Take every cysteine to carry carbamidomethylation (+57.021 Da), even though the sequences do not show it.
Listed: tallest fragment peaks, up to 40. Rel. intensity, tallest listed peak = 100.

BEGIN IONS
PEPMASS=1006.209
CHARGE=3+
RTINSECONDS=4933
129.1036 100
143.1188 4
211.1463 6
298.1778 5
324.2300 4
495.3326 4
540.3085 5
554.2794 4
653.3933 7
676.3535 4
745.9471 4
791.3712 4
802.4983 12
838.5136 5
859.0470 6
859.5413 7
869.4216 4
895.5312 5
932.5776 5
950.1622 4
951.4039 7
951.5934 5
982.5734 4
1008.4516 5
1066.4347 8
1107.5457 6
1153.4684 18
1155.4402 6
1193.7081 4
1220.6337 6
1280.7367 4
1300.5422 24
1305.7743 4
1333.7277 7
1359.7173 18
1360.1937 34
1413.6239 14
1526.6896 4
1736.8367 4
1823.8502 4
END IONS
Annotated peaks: y6 (676.3535); y7 +D (791.3712); y8 +C (951.4039); y9 +D (1066.4347); y10 +S (1153.4684); y11 +F (1300.5422); y12 +I (1413.6239); y13 +I (1526.6896); y15 +PL (1736.8367); y16 +S (1823.8502); y25++ (1359.7173); b5 (495.3326); b8 +TLE (838.5136); b9 +L (951.5934); b12 +GGK (1193.7081); b13 +S (1280.7367); b15++ +PL (745.9471); b16++ +I (802.4983); b17++ +I (859.0470); b18++ +F (932.5776); y1-H2O (129.1036); a2 (143.1188); internal-PL (211.1463); internal-PVT (298.1778); internal-PLI (324.2300); internal-PVTLE (540.3085); internal-PVTLEL (653.3933); b17++ M+1 (859.5413)
Peptide call: GIKPVTLELGGKSPLIIFSDCDMNNAVK (prob. 0.99)
Chemical formula: C133H222N34O41S2 | Calculated monoisotopic mass: 3015.5773 Da | Intensity explained: 77% | Bonds covered: 14 of 27 | From protein: 4-trimethylaminobutyraldehyde dehydrogenase (ALDH9A1, P49189) | Position in protein: 247-274 | Taxon: Homo sapiens | Measured neutral mass: 3015.605 Da | Residues the ladder does not order: G1-K3, P4-V5, T6-E8, G10-K12, P14-L15, M23-K28

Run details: The origin of the sample is Homo sapiens. The sample: extract: whole proteome; method: triplex SILAC (light/medium/heavy), basic reversed-phase fractionation, Q Exactive; silac mix: light lenalidomide 1 uM, medium lenalidomide 10 uM, heavy DMSO; fraction: 03. Digest: trypsin. The data were collected using HCD fragmentation.